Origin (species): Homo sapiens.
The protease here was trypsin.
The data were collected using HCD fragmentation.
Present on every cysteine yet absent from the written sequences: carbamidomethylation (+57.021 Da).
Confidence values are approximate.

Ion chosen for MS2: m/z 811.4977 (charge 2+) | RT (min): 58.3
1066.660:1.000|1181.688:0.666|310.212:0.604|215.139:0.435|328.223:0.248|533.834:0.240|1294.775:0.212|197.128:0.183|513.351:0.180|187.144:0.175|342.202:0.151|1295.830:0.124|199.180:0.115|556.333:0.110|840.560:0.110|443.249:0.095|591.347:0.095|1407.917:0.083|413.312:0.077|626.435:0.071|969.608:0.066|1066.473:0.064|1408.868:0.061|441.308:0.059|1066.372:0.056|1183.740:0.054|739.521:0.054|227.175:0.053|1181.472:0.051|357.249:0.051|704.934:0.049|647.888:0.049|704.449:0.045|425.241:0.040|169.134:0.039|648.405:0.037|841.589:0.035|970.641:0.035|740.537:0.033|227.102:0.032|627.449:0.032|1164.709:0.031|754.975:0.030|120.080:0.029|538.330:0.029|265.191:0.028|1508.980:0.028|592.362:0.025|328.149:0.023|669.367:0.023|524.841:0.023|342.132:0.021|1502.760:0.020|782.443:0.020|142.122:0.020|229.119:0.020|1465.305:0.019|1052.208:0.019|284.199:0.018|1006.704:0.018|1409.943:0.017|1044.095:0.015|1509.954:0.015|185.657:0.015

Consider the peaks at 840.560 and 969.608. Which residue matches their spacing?
The residue matching the gap of 129.048 is glutamate (E), residue mass 129.043.

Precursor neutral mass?
Applying (m/z − 1.00728) × 2 yields 1620.981 Da.

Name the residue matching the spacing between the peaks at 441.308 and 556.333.
A difference of 115.025 is observed; it matches aspartate (D), residue mass 115.027.

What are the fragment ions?
513.351 = y4 | 626.435 = y5 +L | 739.521 = y6 +L | 840.560 = y7 +T | 969.608 = y8 +E | 1066.660 = y9 +P | 533.834 = y9 2+ | 1181.688 = y10 +D | 591.347 = y10 2+ | 1294.775 = y11 +I | 647.888 = y11 2+ | 215.139 = b2 +LT | 328.223 = b3 +L | 441.308 = b4 +I | 556.333 = b5 +D | 197.128 = b2-H2O | 310.212 = b3-H2O | 187.144 = a2 | 413.312 = a4 | 199.180 = internal-LI-CO | 227.102 = internal-PE | 227.175 = internal-LI | 229.119 = internal-ID | 328.149 = internal-PET | 342.202 = internal-LID | 443.249 = internal-TLID

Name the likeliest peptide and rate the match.
LTLIDPETLLPRLK
Chance of being right: 99%